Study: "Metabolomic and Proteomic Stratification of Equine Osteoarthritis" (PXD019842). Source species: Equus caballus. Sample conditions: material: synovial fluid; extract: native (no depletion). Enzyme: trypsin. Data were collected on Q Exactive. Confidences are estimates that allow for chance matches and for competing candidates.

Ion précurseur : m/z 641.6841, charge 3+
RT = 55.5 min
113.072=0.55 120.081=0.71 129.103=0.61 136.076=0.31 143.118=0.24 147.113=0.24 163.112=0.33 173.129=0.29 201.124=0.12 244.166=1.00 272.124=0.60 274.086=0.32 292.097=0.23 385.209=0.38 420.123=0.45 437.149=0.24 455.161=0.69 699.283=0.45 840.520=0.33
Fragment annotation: F immonium 120.081; y1-H2O 129.103; Y immonium 136.076; y1 147.113; internal-TV-CO 173.129; internal-TV 201.124; y2 244.166; internal-VDG 272.124; b2-H2O 274.086; b2 292.097; internal-DGVL 385.209; b3-H2O 437.149; b3 455.161; b5 699.283; y8 840.520
Peptide: [Carbamidomethyl]-M[Oxidation]SYPFLATVVDGVLLPK [possible]
Observed mass: 1922.030 Da